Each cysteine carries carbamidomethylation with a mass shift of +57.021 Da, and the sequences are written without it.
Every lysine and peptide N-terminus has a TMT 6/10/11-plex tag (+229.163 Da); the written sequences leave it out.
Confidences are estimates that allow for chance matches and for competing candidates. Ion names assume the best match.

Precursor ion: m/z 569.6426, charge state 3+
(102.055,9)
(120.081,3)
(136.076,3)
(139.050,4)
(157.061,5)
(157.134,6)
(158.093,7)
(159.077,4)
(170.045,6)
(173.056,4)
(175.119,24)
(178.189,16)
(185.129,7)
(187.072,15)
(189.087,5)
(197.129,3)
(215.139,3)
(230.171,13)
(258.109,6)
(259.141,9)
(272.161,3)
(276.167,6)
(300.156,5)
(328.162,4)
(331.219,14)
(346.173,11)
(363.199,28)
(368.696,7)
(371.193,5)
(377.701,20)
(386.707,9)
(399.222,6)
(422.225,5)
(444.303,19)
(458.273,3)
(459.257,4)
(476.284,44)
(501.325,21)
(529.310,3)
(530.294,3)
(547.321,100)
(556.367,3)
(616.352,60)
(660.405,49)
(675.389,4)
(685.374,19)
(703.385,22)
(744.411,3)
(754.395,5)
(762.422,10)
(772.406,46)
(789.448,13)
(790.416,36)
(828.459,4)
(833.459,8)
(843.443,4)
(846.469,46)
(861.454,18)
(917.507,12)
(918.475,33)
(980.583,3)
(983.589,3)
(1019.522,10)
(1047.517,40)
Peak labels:
* 175.119 = y1+
* 276.167 = y2+
* 363.199 = y3+
* 476.284 = y4+
* 547.321 = y5+
* 660.405 = y6+
* 789.448 = y7+
* 846.469 = y8+
* 917.507 = y9+
* 459.257 = y9++
* 331.219 = b1+
* 444.303 = b2+
* 501.325 = b3+
* 616.352 = b4+
* 703.385 = b5+
* 790.416 = b6+
* 861.454 = b7+
* 918.475 = b8+
* 1047.517 = b9+
* 158.093 = y1-NH3+
* 259.141 = y2-NH3+
* 346.173 = y3-NH3+
* 458.273 = y4-H2O+
* 529.310 = y5-H2O+
* 530.294 = y5-NH3+
* 828.459 = y8-H2O+
* 685.374 = b5-H2O+
* 772.406 = b6-H2O+
* 843.443 = b7-H2O+
* 675.389 = a5+
* 762.422 = a6+
* 833.459 = a7+
* 1019.522 = a9+
* 157.134 = internal IA-CO
* 159.077 = internal SA
* 173.056 = internal GD
* 185.129 = internal IA
* 187.072 = internal GE
* 189.087 = internal ST
* 258.109 = internal AGE
* 272.161 = internal ALS
* 300.156 = internal GEI
* 371.193 = internal AGEI
* 102.055 = imm(E)
* 230.171 = cleaved tag
Best candidate: TLGDSSAGEIALSTR (0.99)
Modified residues: only the fixed ones
Elemental formula: C68[13C]4H124N19[15N]O27
Calculated monoisotopic mass: 1705.9049 Da
Bonds covered: 14 of 14
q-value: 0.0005
Protein: Platelet-derived growth factor receptor beta (PDGFRB, P09619)
Order not fixed by the main ion series: none

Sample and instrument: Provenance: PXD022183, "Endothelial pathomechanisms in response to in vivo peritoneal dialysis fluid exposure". The sample is from Homo sapiens. Micro-dissected arteriolar rings lysed in urea/thiourea/CHAPS buffer, FASP tryptic digestion, TMT 10-plex labelling, pooled, high-pH reverse-phase offline fractionation, low-pH nano-LC-MS/MS with data-dependent top-15 HCD on Orbitrap. Enzyme: trypsin. Acquired on Q Exactive with HCD.